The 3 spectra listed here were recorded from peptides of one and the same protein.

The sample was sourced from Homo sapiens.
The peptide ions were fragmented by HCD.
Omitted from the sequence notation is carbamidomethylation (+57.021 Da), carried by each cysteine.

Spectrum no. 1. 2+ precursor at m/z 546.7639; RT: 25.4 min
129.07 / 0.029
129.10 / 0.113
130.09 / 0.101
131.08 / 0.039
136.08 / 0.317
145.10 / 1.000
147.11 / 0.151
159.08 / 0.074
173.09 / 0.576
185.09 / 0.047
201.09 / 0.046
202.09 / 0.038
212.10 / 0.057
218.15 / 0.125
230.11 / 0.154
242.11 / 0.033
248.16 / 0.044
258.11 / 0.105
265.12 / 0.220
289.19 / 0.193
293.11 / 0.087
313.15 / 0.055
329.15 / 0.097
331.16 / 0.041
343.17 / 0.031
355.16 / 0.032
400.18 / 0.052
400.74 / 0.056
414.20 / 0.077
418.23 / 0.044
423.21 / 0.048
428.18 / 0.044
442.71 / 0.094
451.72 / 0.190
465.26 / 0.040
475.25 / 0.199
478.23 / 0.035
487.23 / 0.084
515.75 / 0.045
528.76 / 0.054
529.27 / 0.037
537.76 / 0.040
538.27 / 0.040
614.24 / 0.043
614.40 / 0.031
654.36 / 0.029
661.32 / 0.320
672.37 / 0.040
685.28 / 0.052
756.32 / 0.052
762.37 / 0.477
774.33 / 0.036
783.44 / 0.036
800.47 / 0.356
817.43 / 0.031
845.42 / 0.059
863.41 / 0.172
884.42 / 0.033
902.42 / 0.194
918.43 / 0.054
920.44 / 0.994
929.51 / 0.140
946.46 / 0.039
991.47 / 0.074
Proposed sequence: TAGTTDAGEAAK - 0.99
Annotated peaks:
int AG 129.07
y(1)-H2O 129.10
y(1)-NH3 130.09
int GT-CO 131.08
a(2) 145.10
y(1) 147.11
int GT 159.08
b(2) 173.09
int EA 201.09
b(3)-H2O 212.10
y(2) 218.15
b(3) 230.11
int AGE 258.11
y(3) 289.19
b(4)-H2O 313.15
int AGEA 329.15
b(4) 331.16
b(5)-H2O 414.20
y(4) 418.23
y(9)-H2O++ 423.21
y(10)-H2O++ 451.72
y(5) 475.25
y(11)-H2O++ 487.23
prec-H2O++ 537.76
y(7) 661.32
y(8) 762.37
y(9) 863.41
y(10)-H2O 902.42
y(10) 920.44
y(11) 991.47

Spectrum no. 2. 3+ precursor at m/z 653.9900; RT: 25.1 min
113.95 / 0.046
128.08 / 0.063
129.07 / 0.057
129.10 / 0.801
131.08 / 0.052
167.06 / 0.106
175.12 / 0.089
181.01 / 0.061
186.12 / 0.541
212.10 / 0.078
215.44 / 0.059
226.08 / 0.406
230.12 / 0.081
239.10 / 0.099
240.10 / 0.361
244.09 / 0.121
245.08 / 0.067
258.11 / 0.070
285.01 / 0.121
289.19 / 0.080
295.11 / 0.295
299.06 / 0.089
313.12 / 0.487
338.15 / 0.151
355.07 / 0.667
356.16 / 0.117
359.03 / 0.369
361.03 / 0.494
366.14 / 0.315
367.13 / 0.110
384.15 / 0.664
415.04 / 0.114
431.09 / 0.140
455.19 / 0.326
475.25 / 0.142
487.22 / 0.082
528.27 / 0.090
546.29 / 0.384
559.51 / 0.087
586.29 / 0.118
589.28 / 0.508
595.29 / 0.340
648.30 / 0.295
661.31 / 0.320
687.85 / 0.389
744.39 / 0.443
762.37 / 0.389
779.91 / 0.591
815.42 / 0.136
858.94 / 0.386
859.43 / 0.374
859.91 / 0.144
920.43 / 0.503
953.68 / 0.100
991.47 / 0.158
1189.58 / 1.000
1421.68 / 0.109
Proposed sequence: ENSAALGKPTAGTTDAGEAAK - 0.90
Annotated peaks:
int AG 129.07
y(1)-H2O 129.10
int GK 186.12
int SAA-H2O 212.10
b(2)-H2O 226.08
int SAA 230.12
int AGE-H2O 240.10
b(2) 244.09
int AGE 258.11
y(3) 289.19
b(3)-H2O 313.12
b(4)-H2O 384.15
b(5)-H2O 455.19
y(5) 475.25
y(6)-H2O 528.27
y(6) 546.29
b(6) 586.29
y(13)++ 595.29
y(7) 661.31
y(15)++ 687.85
y(16)++ 744.39
y(8) 762.37
y(17)++ 779.91
y(18)++ 815.42
y(19)++ 858.94
y(10) 920.43
y(11) 991.47
y(13) 1189.58

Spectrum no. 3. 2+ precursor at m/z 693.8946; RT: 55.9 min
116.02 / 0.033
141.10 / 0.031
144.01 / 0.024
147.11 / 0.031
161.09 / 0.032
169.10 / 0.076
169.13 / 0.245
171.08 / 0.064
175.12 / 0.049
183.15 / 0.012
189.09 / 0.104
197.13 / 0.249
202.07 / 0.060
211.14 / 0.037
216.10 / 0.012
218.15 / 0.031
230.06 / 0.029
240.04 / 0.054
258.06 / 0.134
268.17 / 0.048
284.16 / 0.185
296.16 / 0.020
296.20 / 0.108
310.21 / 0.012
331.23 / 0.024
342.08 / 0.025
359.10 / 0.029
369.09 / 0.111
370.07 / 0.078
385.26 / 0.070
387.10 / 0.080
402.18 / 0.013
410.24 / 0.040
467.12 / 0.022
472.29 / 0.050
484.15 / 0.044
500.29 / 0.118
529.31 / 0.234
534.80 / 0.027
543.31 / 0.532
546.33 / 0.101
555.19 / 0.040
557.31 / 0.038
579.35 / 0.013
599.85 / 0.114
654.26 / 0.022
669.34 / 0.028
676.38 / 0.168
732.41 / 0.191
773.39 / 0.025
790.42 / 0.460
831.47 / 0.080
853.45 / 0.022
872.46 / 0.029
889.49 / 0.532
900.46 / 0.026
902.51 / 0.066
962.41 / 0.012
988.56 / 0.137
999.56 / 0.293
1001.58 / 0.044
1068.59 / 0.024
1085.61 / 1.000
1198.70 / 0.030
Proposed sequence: TSLPVVNFGSPLR - 0.99
Annotated peaks:
a(2) 161.09
int PV-CO 169.13
b(2)-H2O 171.08
y(1) 175.12
int LP-CO 183.15
b(2) 189.09
int PV 197.13
int LP 211.14
b(3)-H2O 284.16
int PVV 296.20
int LPV 310.21
y(3) 385.26
int PVVN 410.24
y(4) 472.29
y(5) 529.31
y(10)-NH3++ 534.80
y(10)++ 543.31
int PVVNF 557.31
b(6)-H2O 579.35
y(11)++ 599.85
y(6) 676.38
y(7)-NH3 773.39
y(7) 790.42
y(8)-NH3 872.46
y(8) 889.49
y(9) 988.56
y(10)-NH3 1068.59
y(10) 1085.61
y(11) 1198.70

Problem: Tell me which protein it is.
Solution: MAP7 domain-containing protein 2 (MAP7D2, Q96T17).

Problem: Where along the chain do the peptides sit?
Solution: TSLPVVNFGSPLR (264-276), ENSAALGKPTAGTTDAGEAAK (382-402), TAGTTDAGEAAK (391-402).

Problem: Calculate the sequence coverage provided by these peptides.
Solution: 34 of its 732 residues (5%).